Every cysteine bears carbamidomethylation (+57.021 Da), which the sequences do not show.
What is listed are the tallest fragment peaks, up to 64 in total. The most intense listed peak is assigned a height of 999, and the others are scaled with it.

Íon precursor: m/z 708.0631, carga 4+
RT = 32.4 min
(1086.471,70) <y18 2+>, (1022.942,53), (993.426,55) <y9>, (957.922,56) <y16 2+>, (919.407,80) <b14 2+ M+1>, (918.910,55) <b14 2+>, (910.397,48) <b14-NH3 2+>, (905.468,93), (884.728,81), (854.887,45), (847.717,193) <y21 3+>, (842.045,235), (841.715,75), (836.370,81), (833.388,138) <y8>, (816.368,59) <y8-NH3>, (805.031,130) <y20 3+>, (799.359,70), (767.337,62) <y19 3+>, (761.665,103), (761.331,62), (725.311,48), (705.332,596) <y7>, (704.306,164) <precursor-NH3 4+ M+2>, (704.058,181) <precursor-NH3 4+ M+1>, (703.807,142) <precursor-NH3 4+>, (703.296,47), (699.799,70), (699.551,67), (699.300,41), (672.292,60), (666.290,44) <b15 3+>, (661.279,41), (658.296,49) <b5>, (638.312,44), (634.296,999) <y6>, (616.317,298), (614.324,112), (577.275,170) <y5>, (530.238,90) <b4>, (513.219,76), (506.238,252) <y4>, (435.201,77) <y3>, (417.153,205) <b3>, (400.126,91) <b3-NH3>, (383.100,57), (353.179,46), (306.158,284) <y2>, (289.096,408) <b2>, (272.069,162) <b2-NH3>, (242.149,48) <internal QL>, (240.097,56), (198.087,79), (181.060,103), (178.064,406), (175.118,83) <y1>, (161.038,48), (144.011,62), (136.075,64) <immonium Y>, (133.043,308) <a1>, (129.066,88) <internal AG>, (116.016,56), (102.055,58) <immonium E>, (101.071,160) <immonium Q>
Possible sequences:
1. CQQLQQEYSRKEEECQAGAAEMR, probability 99%
Stretches of unproven order: C1-Q2, Q6-E7, Y8-E14

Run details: The sample was taken from Homo sapiens. Enzyme used for proteolysis: trypsin. Spectra were acquired by HCD fragmentation.